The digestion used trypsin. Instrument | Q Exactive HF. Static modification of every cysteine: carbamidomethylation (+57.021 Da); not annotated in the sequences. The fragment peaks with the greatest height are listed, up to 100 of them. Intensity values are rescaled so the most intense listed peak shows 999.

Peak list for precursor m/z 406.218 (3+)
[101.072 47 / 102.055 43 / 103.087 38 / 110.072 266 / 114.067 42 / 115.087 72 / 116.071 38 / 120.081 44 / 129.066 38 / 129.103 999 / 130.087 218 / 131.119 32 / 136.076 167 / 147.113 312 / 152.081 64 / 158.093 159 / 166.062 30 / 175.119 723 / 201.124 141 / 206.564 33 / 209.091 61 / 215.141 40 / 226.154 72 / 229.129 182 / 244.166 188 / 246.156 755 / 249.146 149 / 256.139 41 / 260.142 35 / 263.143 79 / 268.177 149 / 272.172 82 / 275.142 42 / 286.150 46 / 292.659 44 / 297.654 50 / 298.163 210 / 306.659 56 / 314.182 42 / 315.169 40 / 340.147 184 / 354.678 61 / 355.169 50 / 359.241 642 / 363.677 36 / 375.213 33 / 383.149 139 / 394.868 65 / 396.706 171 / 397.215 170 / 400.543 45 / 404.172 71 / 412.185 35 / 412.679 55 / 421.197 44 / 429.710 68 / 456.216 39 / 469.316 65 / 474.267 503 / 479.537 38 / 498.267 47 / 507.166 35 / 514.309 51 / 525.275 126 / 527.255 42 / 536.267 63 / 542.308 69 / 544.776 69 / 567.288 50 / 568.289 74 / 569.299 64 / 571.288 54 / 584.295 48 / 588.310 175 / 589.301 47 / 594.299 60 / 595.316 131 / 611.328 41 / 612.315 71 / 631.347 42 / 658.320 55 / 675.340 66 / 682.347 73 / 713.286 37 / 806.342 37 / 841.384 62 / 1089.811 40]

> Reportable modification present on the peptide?
None to report.

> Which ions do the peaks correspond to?
175.119 y1 +R; 246.156 y2 +A; 359.241 y3 +I; 474.267 y4 +D; 588.310 y5 +N; 675.340 y6 +S; 544.776 y9^2+ +REQ; 542.308 b4; 315.169 b5^2+ +S; 429.710 b7^2+ +ND; 158.093 y1-NH3; 229.129 y2-NH3; 571.288 y5-NH3; 658.320 y6-NH3; 536.267 y9-NH3^2+; 268.177 b2-NH3; 525.275 b4-NH3; 263.143 b4-NH3^2+; 611.328 b5-H2O; 612.315 b5-NH3; 306.659 b5-NH3^2+; 363.677 b6-NH3^2+; 841.384 b7-NH3; 421.197 b7-NH3^2+; 514.309 a4; 400.543 prec-NH3^3+; 286.150 int RE; 101.072 Q immonium; 102.055 E immonium

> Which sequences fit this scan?
KREQSNDIAR (high)

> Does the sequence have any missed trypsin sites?
Uncut after K1 and R2; total 2.